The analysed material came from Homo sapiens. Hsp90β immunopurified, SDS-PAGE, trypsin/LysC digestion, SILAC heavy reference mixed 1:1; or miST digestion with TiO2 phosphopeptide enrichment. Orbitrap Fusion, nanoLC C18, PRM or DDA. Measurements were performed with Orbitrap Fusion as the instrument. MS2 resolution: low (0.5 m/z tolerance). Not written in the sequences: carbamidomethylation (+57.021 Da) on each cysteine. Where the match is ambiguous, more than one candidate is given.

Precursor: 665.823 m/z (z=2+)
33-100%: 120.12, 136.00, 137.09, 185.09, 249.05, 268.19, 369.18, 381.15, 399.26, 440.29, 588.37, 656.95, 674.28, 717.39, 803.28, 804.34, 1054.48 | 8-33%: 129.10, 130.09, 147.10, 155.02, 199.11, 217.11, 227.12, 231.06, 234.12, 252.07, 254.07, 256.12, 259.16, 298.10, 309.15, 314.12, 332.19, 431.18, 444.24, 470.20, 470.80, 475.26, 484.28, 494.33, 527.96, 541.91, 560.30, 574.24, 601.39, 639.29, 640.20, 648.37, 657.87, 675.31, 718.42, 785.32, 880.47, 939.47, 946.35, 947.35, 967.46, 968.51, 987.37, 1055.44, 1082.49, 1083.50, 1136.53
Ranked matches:
- EFDK[+8.0142]ENEVFR[+10.0083]: 99%
Theoretical neutral mass: 1329.6320 Da
Share of listed intensity explained: 36%
Source protein: Zinc finger CCCH domain-containing protein 18 (ZC3H18, Q86VM9)
Organism: Homo sapiens
Stretches of unproven order: none
Assigned peaks:
- 185.09: y1+
- 332.19: y2+
- 431.18: y3+
- 560.30: y4+
- 674.28: y5+
- 803.28: y6+
- 939.47: y7+
- 470.20: y7++
- 1054.48: y8+
- 601.39: y9++
- 314.12: y2-H2O+
- 785.32: y6-H2O+
- 639.29: b5-H2O+
- 640.20: b5-NH3+
- 249.05: a2+
- 656.95: p-H2O++
- 120.12: imm F
- 675.31: y5+ isotope
- 804.34: y6+ isotope
- 1055.44: y8+ isotope